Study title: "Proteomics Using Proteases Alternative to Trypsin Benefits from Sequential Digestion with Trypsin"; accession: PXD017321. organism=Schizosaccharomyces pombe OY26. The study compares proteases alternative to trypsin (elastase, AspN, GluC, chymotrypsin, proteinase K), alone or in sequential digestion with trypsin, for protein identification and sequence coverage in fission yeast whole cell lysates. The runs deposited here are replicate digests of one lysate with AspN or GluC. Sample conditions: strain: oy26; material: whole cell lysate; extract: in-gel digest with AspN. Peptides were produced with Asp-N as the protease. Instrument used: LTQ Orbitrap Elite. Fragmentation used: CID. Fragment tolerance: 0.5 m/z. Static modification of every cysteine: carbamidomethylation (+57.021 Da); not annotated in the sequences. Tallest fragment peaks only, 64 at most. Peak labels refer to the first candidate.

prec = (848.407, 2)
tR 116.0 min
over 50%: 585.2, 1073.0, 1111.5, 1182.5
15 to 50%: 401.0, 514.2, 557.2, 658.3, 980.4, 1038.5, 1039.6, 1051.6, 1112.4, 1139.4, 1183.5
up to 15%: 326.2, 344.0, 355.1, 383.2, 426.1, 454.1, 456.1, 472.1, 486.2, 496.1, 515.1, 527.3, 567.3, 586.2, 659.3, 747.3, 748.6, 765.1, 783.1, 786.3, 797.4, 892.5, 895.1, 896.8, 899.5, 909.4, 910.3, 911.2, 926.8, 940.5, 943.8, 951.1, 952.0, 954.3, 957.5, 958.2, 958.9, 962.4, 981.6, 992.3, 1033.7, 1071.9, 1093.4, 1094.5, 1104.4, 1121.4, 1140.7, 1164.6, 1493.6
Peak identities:
m/z 557.2: y5
m/z 658.3: y6 +T
m/z 786.3: y7 +Q
m/z 899.5: y8 +L
m/z 1111.5: y10 +PD
m/z 1182.5: y11 +A
m/z 344.0: b3 +(+42.01)-DEG
m/z 401.0: b4 +G
m/z 514.2: b5 +I
m/z 585.2: b6 +A
m/z 797.4: b8 +PD
m/z 910.3: b9 +L
m/z 1038.5: b10 +Q
m/z 1139.4: b11 +T
m/z 1493.6: b14 +PQE
m/z 1164.6: y11-H2O
m/z 326.2: b3-H2O
m/z 496.1: b5-H2O
m/z 567.3: b6-H2O
m/z 892.5: b9-H2O
m/z 1121.4: b11-H2O
m/z 486.2: a5
m/z 515.1: b5 iso1
m/z 586.2: b6 iso1
m/z 659.3: y6 iso1
m/z 911.2: b9 iso1
m/z 1039.6: b10 iso1
m/z 1112.4: y10 iso1
m/z 1183.5: y11 iso1
Best match: (+42.01)-DEGGIAPDLQTPQEAL
Match confidence: very likely
Modifications: acetylation on the N-terminus
Molecular formula: C72H114N18O29
Share of listed intensity explained: 68%
Bonds covered: 9 of 15
From protein: Enolase 1-1 (eno101, P40370)
Protein positions: 210-225
Organism: Schizosaccharomyces pombe
Observed mass: 1694.799 Da